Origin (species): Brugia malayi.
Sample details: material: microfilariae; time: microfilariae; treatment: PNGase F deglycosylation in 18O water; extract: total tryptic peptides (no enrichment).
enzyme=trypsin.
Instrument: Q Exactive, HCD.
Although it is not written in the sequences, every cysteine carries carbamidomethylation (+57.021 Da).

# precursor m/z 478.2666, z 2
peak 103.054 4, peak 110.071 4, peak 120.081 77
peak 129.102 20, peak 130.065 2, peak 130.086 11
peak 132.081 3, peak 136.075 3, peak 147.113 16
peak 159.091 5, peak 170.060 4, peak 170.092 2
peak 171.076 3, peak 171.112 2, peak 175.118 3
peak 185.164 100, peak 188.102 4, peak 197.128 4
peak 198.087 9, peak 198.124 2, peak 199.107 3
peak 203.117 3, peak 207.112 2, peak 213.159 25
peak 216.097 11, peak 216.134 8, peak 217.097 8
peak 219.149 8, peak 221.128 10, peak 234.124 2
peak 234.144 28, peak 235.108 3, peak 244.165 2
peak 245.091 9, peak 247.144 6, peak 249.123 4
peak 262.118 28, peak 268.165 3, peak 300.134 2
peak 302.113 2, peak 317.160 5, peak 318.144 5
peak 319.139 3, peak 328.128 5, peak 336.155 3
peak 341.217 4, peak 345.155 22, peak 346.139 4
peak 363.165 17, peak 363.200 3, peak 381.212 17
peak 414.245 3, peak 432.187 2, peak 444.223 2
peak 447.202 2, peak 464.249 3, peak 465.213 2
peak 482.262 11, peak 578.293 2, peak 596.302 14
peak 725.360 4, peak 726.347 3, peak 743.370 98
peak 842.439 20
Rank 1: IVFNTFSK [almost certain]
Modified residues: none; Elemental formula: C46H70N10O12; Monoisotopic mass: 954.5175 Da; Explained intensity: 86%; Bond coverage: 7 of 7; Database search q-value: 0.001; Precursor neutral mass: 954.519 Da; Order not shown by the fragments: none
Marked peaks:
ion	m/z
Imm-F	120.081
y1-H2O	129.102
y1-NH3	130.086
y1	147.113
a2	185.164
NT-CO internal	188.102
NT-H2O internal	198.087
FS-CO internal	207.112
b2	213.159
NT internal	216.097
y2-H2O	216.134
FS-H2O internal	217.097
VF-CO internal	219.149
TF-CO internal	221.128
FN-CO internal	234.124
y2	234.144
FS internal	235.108
VF internal	247.144
TF internal	249.123
FN internal	262.118
TFS-H2O internal	318.144
TFS internal	336.155
FNT-H2O internal	345.155
FNT internal	363.165
y3-H2O	363.200
y3	381.212
y4-H2O	464.249
y4	482.262
y5-H2O	578.293
y5	596.302
y6-H2O	725.360
y6-NH3	726.347
y6	743.370
y7	842.439